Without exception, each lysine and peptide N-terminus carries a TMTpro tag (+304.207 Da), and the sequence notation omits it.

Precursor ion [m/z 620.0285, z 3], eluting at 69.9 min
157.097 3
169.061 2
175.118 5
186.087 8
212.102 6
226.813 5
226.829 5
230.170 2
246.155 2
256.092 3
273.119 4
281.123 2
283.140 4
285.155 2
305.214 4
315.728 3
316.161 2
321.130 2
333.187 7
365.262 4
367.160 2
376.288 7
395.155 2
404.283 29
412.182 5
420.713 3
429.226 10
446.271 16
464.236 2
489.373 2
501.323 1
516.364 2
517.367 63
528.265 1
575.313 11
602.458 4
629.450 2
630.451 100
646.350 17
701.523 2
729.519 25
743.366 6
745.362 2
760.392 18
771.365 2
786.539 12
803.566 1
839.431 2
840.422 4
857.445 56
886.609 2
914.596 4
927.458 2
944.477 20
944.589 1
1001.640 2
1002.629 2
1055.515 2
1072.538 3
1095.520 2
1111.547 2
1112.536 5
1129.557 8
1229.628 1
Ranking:
1. VLLVGQSPNAELSAR - very strong
Monoisotopic mass: 1857.0645 Da | Share of listed intensity explained: 90% | Bonds covered: 14 of 14 | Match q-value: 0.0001 | Order taken from the database: none
Fragment assignments: 175.118 y1 | 246.155 y2 | 333.187 y3 | 446.271 y4 | 575.313 y5 | 646.350 y6 | 760.392 y7 | 857.445 y8 | 429.226 y8++ | 944.477 y9 | 1072.538 y10 | 1129.557 y11 | 404.283 b1 | 517.367 b2 | 630.451 b3 | 729.519 b4 | 786.539 b5 | 914.596 b6 | 316.161 y3-NH3 | 743.366 y7-NH3 | 839.431 y8-H2O | 840.422 y8-NH3 | 420.713 y8-NH3++ | 927.458 y9-NH3 | 1055.515 y10-NH3 | 1111.547 y11-H2O | 1112.536 y11-NH3 | 376.288 a1 | 489.373 a2 | 602.458 a3 | 701.523 a4 | 157.097 VG internal | 186.087 GQ internal | 212.102 PN internal | 273.119 GQS internal | 283.140 PNA internal | 285.155 VGQ internal | 412.182 PNAE internal | 305.214 intact tag

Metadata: The proteins had been digested by trypsin. Data were collected on Orbitrap Fusion Lumos.